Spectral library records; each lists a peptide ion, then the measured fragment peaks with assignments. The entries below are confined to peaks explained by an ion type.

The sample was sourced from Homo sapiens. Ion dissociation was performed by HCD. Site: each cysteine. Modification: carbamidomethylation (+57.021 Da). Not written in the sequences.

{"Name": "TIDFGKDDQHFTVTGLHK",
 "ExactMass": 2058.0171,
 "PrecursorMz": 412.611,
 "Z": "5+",
 "masses": [101.072,110.072,120.081,129.103,130.087,147.113,173.129,186.124,187.144,201.124,215.139,229.119,235.108,244.093,258.145,263.103,266.162,278.166,284.172,308.172,409.220,454.278,528.271,537.316,555.326,654.394,699.345,755.442,902.511],
 "heights": [26.27,73.05,65.19,52.49,18.29,32.69,9.09,10.17,100.00,14.12,9.13,10.47,47.83,7.31,5.54,6.13,15.58,7.40,27.83,9.19,6.57,25.27,6.26,5.68,33.06,6.84,5.76,11.55,6.24],
 "label": ["imm. Q","imm. H","imm. F","y1-H2O","y1-NH3","y1","int TV-CO","int GK","a2","int TV","b2","int ID","int DF-CO","int DQ","int VTG","int DF","y2-H2O","y5 2+","y2","int GLH","int TGLH","y4","y14 3+","y5-H2O","y5","y6","y12 2+","y7","y8"]}
Reliability: near certain

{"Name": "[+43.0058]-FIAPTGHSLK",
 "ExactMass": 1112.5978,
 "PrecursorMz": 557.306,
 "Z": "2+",
 "masses": [84.081,86.097,110.072,120.081,129.102,130.086,147.113,157.133,159.076,163.086,185.129,191.081,225.098,260.196,262.150,276.169,304.165,347.230,370.209,393.189,480.222,484.285,541.310,642.361,721.403,739.408,810.445],
 "heights": [24.21,100.00,21.44,33.03,44.97,9.77,15.06,5.01,4.33,47.56,6.24,86.47,4.10,3.80,6.58,5.94,37.89,7.23,16.03,8.09,7.51,4.67,7.86,9.44,7.16,42.07,22.41],
 "label": ["imm. K-NH3","imm. L/I","imm. H","imm. F","y1-H2O","y1-NH3","y1","int IA-CO","int TG","a1","int IA","b1","int HS","y2","y5-H2O 2+","a2","b2","y3","y7 2+","int PTGH","int PTGHS","y4","y5","y6","y7-H2O","y7","y8"]}
Reliability: near certain

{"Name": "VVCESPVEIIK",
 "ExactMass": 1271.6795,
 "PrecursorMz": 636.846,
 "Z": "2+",
 "masses": [129.102,130.086,133.043,147.112,169.133,171.149,185.091,197.127,199.144,232.111,260.107,260.197,262.085,290.079,326.170,359.173,373.278,377.111,413.201,439.254,528.773,537.776,698.443,785.476,914.517,1074.547],
 "heights": [25.68,16.78,35.96,38.18,10.61,100.00,3.69,7.14,39.77,12.94,15.39,17.25,21.35,25.54,15.92,11.57,7.54,19.75,7.26,10.17,13.90,17.91,37.04,54.69,23.13,54.10],
 "label": ["y1-H2O","y1-NH3","imm. C(cam)","y1","int PV-CO","a2","int SP","int PV","b2","int VC-CO","int VC","y2","int CE-CO","int CE","int PVE","b3","y3","int CES","int ESPV","int PVEI","y9-H2O 2+","y9 2+","y6","y7","y8","y9"]}
Reliability: near certain